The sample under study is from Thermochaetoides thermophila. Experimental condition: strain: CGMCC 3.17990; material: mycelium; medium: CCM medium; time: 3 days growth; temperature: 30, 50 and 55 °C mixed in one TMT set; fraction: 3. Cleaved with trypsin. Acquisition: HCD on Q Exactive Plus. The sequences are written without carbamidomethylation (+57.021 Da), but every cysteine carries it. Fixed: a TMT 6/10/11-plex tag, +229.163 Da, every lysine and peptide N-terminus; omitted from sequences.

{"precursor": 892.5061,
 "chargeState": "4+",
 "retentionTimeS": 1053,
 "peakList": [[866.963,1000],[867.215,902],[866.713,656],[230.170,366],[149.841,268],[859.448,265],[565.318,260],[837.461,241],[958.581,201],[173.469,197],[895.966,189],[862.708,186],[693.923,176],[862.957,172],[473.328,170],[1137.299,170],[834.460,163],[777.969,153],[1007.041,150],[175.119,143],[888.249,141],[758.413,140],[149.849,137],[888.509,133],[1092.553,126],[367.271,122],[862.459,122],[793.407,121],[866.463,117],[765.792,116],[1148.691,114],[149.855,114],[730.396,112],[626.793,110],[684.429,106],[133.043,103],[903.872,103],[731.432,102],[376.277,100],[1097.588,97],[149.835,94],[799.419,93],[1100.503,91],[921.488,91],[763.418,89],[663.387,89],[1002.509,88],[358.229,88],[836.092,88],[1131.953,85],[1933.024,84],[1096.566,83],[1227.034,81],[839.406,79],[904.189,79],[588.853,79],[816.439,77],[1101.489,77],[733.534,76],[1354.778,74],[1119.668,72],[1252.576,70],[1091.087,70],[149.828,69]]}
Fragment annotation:
* 230.170 = whole tag
* 358.229 = b1
* 367.271 = y2^2
* 376.277 = y1
* 588.853 = y7^2
* 693.923 = y9^2
* 733.534 = y2
* 765.792 = y16^3
* 777.969 = y11^2
* 859.448 = b6
* 888.249 = parent-17^4
* 1007.041 = b15^2
* 1091.087 = b17^2
* 1354.778 = y20^2
Proposed sequence: QSANQTPSTQGPTQKPAPIGPSSDKK (90%)
Theoretical neutral mass: 3565.9875 Da | Precursor mass error: +2.2 ppm | Backbone bonds with an ion: 8 of 25 | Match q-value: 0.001 | Species: Chaetomium thermophilum | Residues the ladder does not order: S2-T6, P7-Q10, G11-K15, P16-A17, P18-I19, G20-D24